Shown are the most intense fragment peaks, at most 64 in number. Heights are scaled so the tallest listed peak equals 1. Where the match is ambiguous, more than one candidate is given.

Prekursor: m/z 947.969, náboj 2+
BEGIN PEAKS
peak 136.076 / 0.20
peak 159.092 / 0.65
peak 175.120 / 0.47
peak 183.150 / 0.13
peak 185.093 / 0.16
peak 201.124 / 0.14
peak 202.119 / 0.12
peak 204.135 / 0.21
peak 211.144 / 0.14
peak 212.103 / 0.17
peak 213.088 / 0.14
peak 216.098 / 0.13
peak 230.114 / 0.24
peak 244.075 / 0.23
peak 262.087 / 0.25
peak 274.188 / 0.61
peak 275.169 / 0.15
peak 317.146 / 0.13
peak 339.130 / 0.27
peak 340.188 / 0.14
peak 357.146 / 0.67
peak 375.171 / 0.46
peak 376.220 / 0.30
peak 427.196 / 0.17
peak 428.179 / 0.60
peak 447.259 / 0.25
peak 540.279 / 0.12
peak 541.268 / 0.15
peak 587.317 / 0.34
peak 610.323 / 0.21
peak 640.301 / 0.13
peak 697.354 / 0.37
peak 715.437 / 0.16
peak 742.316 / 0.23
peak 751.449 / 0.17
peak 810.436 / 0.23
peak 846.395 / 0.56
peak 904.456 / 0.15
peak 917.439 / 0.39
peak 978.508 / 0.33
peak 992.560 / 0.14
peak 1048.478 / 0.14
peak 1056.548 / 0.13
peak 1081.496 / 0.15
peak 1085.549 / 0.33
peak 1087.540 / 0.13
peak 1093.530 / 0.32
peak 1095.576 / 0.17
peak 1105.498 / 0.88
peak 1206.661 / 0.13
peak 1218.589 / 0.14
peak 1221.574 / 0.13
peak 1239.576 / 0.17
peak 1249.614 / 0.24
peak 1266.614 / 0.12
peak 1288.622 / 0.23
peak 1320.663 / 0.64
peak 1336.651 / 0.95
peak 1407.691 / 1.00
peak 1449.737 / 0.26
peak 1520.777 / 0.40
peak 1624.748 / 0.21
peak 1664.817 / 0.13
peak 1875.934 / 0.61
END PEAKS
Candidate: C(cam)TLLSGGLDSSAMTALAAR (0.90)
PTMs: carbamidomethylation on C1 | Theoretical neutral mass: 1893.9288 Da | Matched intensity: 24% | Bonds covered: 7 of 18 | Organism: Streptomyces rimosus | Measured neutral mass: 1893.923 Da
Matched peaks: 175.120 [y1+], 244.075 [b2-H2O+], 262.087 [b2+], 375.171 [b3+], 917.439 [b9+], 978.508 [y10+], 1093.530 [y11+], 1320.663 [y14+], 1407.691 [y15+], 1520.777 [y16+]
Likely also present: QTSGAISYFELSYATAGK [z=2] - 204.135 [y2+], 230.114 [b2+], 317.146 [b3+], 376.220 [y4+], 447.259 [y5+], 610.323 [y6+], 697.354 [y7+], 810.436 [y8+], 1249.614 [y11+], 1336.651 [y12+], 1449.737 [y13+], 1664.817 [y16+]

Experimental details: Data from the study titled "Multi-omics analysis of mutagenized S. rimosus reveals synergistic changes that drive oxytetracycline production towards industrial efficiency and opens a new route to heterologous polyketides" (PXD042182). Sampled organism(s): Streptomyces rimosus subsp. rimosus. Sample conditions: material: cells. The protein sample was treated with trypsin for digestion. Measured on Q Exactive HF. Charge deconvolution was applied to those fragments whose charge was readable.